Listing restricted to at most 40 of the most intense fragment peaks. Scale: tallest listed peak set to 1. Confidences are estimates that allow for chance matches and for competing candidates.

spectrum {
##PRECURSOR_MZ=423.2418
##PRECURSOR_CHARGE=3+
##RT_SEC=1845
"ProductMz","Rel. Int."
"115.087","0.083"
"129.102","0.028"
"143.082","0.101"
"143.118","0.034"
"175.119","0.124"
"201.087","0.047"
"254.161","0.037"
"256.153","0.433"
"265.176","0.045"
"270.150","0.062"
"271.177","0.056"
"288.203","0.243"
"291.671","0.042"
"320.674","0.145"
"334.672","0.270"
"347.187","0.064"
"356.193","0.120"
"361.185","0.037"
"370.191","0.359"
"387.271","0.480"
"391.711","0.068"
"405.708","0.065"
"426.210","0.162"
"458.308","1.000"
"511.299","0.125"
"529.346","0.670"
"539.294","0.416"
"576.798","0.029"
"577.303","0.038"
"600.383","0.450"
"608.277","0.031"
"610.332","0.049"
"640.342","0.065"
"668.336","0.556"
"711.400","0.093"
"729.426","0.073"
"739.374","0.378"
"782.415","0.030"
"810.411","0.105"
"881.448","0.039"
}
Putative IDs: {"PRDGLEAAAVLR": 0.99}
Formula: C54H94N18O17 | Calculated monoisotopic mass: 1266.7044 Da | Precursor mass error: -0.7 ppm | Share of listed intensity explained: 84%
Peaks accounted for: 458.308: y4, 529.346: y5, 668.336: b6, 387.271: y3, 600.383: y6, 539.294: b5, 739.374: b7, 370.191: b7++, 334.672: b6++, 288.203: y2, 426.210: b4, 511.299: a5, 175.119: y1, 810.411: b8, 143.082: int AA, 115.087: int AA-CO, 729.426: y7, 405.708: b8++, 640.342: a6, 270.150: b5++, 271.177: y2-NH3, 201.087: int EA, 265.176: y5++, 881.448: b9, 254.161: b2, 361.185: b7-H2O++, 782.415: a8

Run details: Conditions of this sample: run type: standard. Precursors were fragmented using HCD. Sample: chemically synthesised peptides.